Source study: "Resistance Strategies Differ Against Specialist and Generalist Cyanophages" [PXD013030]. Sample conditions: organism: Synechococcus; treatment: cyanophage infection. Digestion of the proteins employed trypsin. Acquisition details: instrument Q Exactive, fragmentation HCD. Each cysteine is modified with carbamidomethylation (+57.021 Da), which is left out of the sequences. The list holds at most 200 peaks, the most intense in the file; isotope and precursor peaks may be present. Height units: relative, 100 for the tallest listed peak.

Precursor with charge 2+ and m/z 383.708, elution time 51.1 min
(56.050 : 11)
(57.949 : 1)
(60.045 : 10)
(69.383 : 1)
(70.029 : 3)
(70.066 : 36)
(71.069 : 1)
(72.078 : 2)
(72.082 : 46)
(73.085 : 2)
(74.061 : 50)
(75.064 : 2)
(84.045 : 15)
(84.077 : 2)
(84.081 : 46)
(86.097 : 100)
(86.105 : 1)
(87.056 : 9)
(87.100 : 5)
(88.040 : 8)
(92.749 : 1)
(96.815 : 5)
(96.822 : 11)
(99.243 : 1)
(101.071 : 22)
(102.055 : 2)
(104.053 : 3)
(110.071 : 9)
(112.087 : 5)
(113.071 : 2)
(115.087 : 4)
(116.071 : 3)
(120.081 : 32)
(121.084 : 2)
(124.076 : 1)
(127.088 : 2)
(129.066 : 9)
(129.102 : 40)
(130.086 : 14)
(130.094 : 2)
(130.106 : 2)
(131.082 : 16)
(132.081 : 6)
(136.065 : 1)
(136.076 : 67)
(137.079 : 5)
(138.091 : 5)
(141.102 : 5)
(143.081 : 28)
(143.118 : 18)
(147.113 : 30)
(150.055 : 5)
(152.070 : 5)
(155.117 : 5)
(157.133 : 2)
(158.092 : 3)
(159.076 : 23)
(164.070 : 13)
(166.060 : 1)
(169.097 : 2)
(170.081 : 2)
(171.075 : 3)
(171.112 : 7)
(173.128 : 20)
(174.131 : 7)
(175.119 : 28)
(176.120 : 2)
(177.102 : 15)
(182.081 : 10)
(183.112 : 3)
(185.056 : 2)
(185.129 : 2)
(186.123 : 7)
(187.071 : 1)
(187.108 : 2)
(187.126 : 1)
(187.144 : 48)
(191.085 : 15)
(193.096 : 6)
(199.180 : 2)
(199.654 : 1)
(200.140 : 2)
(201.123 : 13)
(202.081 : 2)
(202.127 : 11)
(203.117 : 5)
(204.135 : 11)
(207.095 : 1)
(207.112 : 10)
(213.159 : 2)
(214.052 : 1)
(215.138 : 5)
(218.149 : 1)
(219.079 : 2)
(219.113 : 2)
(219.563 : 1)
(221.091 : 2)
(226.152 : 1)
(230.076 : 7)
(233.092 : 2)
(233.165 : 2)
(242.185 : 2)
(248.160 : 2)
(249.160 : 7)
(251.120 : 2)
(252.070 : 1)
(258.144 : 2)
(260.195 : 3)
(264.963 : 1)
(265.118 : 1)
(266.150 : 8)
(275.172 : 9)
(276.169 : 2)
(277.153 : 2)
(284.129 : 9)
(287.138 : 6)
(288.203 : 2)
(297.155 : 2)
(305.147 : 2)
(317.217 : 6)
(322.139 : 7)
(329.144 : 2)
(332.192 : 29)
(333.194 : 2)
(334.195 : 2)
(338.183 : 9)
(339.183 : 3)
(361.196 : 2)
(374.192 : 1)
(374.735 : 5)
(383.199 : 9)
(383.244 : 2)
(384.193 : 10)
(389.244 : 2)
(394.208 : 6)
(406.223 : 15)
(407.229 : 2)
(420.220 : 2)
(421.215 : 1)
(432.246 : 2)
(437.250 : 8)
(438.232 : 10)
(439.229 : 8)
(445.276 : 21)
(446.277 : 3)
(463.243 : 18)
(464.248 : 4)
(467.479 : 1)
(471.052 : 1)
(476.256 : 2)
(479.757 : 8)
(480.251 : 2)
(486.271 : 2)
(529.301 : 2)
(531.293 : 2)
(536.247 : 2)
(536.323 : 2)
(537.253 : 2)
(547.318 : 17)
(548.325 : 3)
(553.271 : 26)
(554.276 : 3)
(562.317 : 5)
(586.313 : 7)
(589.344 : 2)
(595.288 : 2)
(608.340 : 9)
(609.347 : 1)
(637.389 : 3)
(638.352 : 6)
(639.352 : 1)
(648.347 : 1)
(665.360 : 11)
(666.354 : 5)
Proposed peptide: TGYLGAGK
Probability correct: 99%
PTMs: none
Elemental formula: C34H55N9O11
Monoisotopic mass: 765.4021 Da
Cleavage: one end was not made by the enzyme
Fragment matches: 86.10: immonium L/I | 136.08: immonium Y | 74.06: a1+ | 84.08: immonium K-NH3 | 129.10: y1-H2O+ | 147.11: y1+ | 332.19: y4+ | 159.08: b2+ | 445.28: y5+ | 131.08: a2+ | 130.09: y1-NH3+ | 204.14: y2+ | 665.36: y7+ | 275.17: y3+ | 608.34: y6+ | 322.14: b3+ | 186.12: y2-H2O+ | 137.08: immonium Y 13C | 87.10: immonium L/I 13C | 446.28: y5+ 13C | 258.14: y3-NH3+ | 130.11: y1-H2O+ 13C | 333.19: y4+ 13C | 75.06: a1+ 13C | 187.11: y2-NH3+ | 609.35: y6+ 13C | 187.13: y2-H2O+ 13C